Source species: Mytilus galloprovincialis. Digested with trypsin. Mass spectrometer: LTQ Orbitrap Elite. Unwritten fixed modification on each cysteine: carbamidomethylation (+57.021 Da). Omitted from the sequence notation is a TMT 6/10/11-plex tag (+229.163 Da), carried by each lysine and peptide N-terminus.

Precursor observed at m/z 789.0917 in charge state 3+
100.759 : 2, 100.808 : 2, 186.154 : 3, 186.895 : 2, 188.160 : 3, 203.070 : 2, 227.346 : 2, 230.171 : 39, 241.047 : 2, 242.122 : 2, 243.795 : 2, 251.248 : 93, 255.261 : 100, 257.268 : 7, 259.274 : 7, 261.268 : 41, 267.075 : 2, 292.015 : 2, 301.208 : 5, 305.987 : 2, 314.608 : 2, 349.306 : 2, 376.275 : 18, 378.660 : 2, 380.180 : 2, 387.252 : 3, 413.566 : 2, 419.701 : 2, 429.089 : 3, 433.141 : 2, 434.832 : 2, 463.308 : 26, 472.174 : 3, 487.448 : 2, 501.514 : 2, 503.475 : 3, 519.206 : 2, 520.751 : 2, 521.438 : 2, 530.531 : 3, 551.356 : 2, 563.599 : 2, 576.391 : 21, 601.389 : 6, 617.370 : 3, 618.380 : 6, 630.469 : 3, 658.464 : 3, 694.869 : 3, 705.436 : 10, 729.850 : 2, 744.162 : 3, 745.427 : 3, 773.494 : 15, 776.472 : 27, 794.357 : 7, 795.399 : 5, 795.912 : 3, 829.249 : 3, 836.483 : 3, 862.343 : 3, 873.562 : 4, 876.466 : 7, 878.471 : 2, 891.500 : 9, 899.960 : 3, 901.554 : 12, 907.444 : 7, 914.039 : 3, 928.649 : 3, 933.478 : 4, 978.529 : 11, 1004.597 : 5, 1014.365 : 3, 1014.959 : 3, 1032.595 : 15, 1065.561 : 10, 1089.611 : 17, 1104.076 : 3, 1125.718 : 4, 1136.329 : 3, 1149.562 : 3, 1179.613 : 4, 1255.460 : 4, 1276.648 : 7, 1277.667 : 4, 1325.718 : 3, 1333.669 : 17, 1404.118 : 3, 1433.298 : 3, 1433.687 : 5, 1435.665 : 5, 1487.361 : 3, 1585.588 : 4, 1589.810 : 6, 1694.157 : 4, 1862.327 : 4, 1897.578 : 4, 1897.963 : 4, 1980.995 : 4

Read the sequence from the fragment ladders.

The precursor has m/z 789.0917 and charge 3+, which gives a neutral mass of 2364.253 Da.

y series | from C-terminus | start H2O + H+ (19.018):
y1 376.275: +357.257 = K(+229.16)
y2 463.308: +87.033 = S
y3 576.391: +113.083 = L/I
y4 705.436: +129.045 = E
y5 776.472: +71.036 = A
y6 891.500: +115.028 = D
y7 978.529: +87.029 = S
y8 1065.561: +87.032 = S
y9 1179.613: +114.052 = N
y10 1276.648: +97.035 = P
y11 1333.669: +57.021 = G
Final y -> MH+: 1031.59 = a stretch of undetermined residues

b ladder as read from the N-terminus, with a proton (1.007) as the base:
b1 301.208: +300.201 = A with the terminal +229.16
b2 658.464: +357.256 = K(+229.16)
b3 773.494: +115.030 = D
b4 901.554: +128.060 = Q
b5 1032.595: +131.041 = M
b6 1089.611: +57.016 = G
b ion 1589.810: +500.199 = a stretch of undetermined residues

The match is AKDQMGPNSSDAEISK (calculated mass 2364.256 Da). Note that the steps do not separate L from I.

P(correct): 99%
Assignments:
230.17,cleaved tag
301.21,b1
376.28,y1
387.25,b3^2
463.31,y2
576.39,y3
630.47,a2
658.46,b2
705.44,y4
773.49,b3
776.47,y5
795.40,b11^2
891.50,y6
901.55,b4
978.53,y7
1004.60,a5
1032.60,b5
1065.56,y8
1089.61,b6
1179.61,y9
1276.65,y10
1333.67,y11
1589.81,b11